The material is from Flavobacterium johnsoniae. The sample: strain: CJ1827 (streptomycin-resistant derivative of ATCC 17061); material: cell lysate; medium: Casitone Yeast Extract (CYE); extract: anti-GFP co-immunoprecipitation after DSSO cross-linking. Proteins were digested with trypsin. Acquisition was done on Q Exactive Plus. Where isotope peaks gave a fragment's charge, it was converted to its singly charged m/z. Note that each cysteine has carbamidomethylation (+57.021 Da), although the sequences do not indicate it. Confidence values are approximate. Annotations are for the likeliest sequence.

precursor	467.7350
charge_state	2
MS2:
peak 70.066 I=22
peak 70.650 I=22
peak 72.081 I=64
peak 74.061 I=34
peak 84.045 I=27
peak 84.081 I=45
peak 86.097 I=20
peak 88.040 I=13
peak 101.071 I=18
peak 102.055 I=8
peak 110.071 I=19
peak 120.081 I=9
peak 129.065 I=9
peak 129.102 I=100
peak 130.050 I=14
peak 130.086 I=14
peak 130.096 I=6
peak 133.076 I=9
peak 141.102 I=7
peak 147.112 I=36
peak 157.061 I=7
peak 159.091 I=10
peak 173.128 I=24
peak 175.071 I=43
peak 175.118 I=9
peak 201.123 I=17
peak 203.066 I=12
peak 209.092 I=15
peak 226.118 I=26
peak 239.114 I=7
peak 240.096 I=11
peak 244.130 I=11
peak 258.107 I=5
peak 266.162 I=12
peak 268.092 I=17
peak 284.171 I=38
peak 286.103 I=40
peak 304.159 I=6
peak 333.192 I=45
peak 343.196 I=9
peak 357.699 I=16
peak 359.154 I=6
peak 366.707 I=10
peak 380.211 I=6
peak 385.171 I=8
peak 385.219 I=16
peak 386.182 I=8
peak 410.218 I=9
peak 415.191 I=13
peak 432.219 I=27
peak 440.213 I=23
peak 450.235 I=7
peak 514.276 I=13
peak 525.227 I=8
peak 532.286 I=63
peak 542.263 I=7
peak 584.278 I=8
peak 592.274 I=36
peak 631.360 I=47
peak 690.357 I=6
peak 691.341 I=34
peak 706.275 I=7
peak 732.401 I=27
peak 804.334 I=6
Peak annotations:
y(1) 147.112
y(2) 284.171
y(3) 385.219
y(4) 532.286
y(5) 631.360
y(6) 732.401
y(6)^2 366.707
y(7)^2 410.218
b(2) 203.066
y(1)-H2O 129.102
y(1)-NH3 130.086
y(2)-H2O 266.162
y(4)-H2O 514.276
y(6)-H2O^2 357.699
b(3)-H2O 286.103
b(4)-H2O 385.171
a(1) 88.040
a(2) 175.071
internal-FTH 386.182
immonium V 72.081
immonium T 74.061
immonium K-NH3 84.081
immonium H 110.071
immonium F 120.081
Matches: {"DSTVFTHK": 0.99}
Elemental formula: C41H63N11O14
Precursor mass error: -0.2 ppm
Share of listed intensity explained: 55%
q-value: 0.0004
Observed mass: 933.455 Da
Order taken from the database: none